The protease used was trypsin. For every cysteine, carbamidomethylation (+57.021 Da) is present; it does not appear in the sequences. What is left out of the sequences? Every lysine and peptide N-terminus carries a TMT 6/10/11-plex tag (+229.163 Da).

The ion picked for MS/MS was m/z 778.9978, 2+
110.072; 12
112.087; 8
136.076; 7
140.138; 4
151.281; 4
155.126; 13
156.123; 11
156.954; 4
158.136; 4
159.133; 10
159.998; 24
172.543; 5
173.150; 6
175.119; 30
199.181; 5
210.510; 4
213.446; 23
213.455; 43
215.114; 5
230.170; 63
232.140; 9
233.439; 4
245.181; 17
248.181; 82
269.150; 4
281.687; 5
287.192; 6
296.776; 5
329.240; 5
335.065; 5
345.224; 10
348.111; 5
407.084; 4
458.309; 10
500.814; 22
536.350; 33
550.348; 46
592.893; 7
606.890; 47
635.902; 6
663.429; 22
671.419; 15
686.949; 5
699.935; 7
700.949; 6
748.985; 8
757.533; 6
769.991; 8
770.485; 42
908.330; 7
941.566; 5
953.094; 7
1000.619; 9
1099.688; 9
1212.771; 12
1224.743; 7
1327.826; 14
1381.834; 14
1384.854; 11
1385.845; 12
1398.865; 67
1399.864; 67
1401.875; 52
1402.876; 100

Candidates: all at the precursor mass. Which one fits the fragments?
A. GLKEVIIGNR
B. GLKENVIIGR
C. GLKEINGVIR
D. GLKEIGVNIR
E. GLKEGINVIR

B (GLKENVIIGR).

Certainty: 0.99
Assigned peaks: y1 = 175.12, y2 = 232.14, y3 = 345.22, y4 = 458.31, y6 = 671.42, y9²⁺ = 635.90, b1 = 287.19, b3 = 757.53, b5 = 1000.62, b5²⁺ = 500.81, b6 = 1099.69, b6²⁺ = 550.35, b7 = 1212.77, b7²⁺ = 606.89, b8²⁺ = 663.43, y2-NH3 = 215.11, prec-H2O²⁺ = 769.99, prec-NH3²⁺ = 770.49, imm. R-NH3 = 112.09, tag ion = 230.17